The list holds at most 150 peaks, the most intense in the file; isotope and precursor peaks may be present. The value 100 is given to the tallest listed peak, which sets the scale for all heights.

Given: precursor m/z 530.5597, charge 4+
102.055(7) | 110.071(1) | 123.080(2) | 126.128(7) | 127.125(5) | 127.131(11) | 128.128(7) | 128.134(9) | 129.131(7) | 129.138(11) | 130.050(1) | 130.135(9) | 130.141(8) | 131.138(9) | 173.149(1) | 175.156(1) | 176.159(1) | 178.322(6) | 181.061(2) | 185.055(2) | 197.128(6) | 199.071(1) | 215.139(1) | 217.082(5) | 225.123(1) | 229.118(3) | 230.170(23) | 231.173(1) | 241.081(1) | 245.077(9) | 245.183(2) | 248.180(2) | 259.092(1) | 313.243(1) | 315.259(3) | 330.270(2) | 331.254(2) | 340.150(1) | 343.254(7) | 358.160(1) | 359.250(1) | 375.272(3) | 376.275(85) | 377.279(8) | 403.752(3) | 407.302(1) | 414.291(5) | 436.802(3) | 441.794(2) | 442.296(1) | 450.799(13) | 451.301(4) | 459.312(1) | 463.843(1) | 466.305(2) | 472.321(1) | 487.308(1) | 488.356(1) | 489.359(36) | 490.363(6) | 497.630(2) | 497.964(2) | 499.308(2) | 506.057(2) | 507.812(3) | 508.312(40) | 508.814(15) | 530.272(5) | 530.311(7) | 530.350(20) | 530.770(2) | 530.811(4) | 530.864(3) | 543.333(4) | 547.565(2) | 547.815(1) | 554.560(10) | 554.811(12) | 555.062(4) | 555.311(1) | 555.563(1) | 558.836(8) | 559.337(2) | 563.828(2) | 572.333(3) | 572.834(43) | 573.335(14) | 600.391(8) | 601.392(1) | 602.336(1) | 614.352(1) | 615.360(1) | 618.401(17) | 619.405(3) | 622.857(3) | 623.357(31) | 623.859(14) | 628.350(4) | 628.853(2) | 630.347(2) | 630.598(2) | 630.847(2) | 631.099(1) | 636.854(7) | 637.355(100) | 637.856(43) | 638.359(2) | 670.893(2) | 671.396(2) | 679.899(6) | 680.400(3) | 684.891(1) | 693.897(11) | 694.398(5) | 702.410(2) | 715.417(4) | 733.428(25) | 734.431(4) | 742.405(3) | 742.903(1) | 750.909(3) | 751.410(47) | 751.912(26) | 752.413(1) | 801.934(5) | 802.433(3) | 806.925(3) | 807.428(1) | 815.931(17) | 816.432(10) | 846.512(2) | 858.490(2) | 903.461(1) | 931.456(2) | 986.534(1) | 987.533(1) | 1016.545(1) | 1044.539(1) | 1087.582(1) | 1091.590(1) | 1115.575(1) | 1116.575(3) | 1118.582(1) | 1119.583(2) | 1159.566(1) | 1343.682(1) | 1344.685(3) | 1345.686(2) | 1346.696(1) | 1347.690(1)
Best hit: [TMT6plex]-IAEK[TMT6plex]DEEIDQ[Deamidated]LK[TMT6plex] [0.99]
Modifications: a TMT 6/10/11-plex tag on the N-terminus, a TMT 6/10/11-plex tag on K4, deamidation on Q10 and a TMT 6/10/11-plex tag on K12
Theoretical neutral mass: 2118.2029 Da
Share of listed intensity explained: 75%
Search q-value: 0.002
Precursor neutral mass: 2118.210 Da
Identified fragments: b7++ (637.355), y1 (376.275), b9++ (751.410), b7++ iso1 (637.856), b6++ (572.834), b5++ (508.312), y2 (489.359), b9++ iso1 (751.912), y4 (733.428), intact tag (230.170), b10++ (815.931), y3 (618.401), b5++ iso1 (508.814), b6++ iso1 (573.335), b4++ (450.799), b8++ (693.897), reporter ion (129.138), reporter ion (127.131), b10++ iso1 (816.432), reporter ion (130.135), DE internal (245.077), reporter ion (128.134), reporter ion (131.138), y1 iso1 (377.279), y3-H2O (600.391), reporter ion (130.141), reporter ion (128.128), reporter ion (126.128), Imm-E (102.055), reporter ion (129.131), b1 (343.254), y2 iso1 (490.363), DE-CO internal (217.082), reporter ion (127.125), b8++ iso1 (694.398), b2 (414.291), y4 iso1 (734.431), b7-H2O++ (628.350), b3 (543.333), y4-H2O (715.417), b4++ iso1 (451.301), ID internal (229.118), b9-H2O++ (742.405), y3 iso1 (619.405), a1 (315.259), b10-H2O++ (806.925), y2++ (245.183), b5-H2O++ (499.308), b4-H2O++ (441.794), b7-H2O++ iso1 (628.853), b7++ iso2 (638.359), y5 (846.512), b6-H2O++ (563.828), b8-H2O++ (684.891), EE-H2O internal (241.081), EK[TMT6plex] internal (487.308), EID internal (358.160), EID-H2O internal (340.150), b4-H2O++ iso1 (442.296), y1-NH3 (359.250), b10-H2O++ iso1 (807.428), b9++ iso2 (752.413), b9-H2O++ iso1 (742.903), EK[TMT6plex]D internal (602.336), intact tag iso1 (231.173), EK[TMT6plex]-CO internal (459.312), EE internal (259.092), y3-H2O iso1 (601.392)

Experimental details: Organism of origin: Mus musculus. Experimental condition: strain: C57BL/6J; material: quadriceps muscle; extract: TiO2 phosphopeptide enrichment (acetyl-lysine flow-through); sex: male; mixed groups: young, aged, aged + Corylin, pooled reference. Digestion: trypsin. What were the spectra measured on? Orbitrap Fusion Lumos.